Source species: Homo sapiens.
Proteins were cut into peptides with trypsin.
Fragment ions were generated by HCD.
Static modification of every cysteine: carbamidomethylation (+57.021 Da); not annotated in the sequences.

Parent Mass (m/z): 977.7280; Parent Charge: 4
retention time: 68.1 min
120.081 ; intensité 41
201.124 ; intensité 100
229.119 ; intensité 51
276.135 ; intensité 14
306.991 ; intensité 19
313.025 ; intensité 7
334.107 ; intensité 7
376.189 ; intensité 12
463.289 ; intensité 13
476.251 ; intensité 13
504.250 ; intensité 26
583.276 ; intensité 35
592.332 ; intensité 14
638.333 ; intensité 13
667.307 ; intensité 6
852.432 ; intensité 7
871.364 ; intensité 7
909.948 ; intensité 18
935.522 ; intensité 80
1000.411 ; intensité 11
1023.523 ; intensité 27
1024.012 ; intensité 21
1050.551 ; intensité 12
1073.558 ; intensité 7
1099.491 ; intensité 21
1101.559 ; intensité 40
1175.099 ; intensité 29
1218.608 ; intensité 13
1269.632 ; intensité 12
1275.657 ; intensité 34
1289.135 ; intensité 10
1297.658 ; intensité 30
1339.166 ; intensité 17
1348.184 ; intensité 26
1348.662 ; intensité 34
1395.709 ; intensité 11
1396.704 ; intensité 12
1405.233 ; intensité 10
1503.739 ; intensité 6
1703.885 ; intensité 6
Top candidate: DIFGAYSMDVITGTSFGVNIDSLNNPQDPFVESTKK selected as M+1
Conf.: fairly high
PTMs: none
Formula: C173H264N42O59S
Backbone bonds with an ion: 20 of 35
Protein's organism: Homo sapiens
Measured neutral mass: 3906.883 Da (M+1 peak)
Order not fixed by the main ion series: D1-I2, G4-A5, S7-D9, G13-T14, G17-V18, N19-I20, S22-L23, P26-Q27, P29-V31, S33-K36
Assignments: 120.081: imm F; 201.124: a(2); 229.119: b(2); 276.135: int. FGA; 334.107: int. SMD; 376.189: b(3); 463.289: y(4); 476.251: a(5); 504.250: b(5); 592.332: y(5); 638.333: y(11)^2; 667.307: b(6); 852.432: y(15)^2; 909.948: y(16)^2; 935.522: y(8); 1000.411: b(9); 1023.523: y(18)^2; 1050.551: y(9); 1099.491: b(10); 1101.559: y(20)^2; 1175.099: y(21)^2; 1218.608: y(22)^2; 1275.657: y(11); 1289.135: y(24)-NH3^2; 1297.658: y(24)^2; 1339.166: y(25)-H2O^2; 1348.184: y(25)^2; 1395.709: y(26)-H2O^2; 1503.739: y(13); 1703.885: y(15)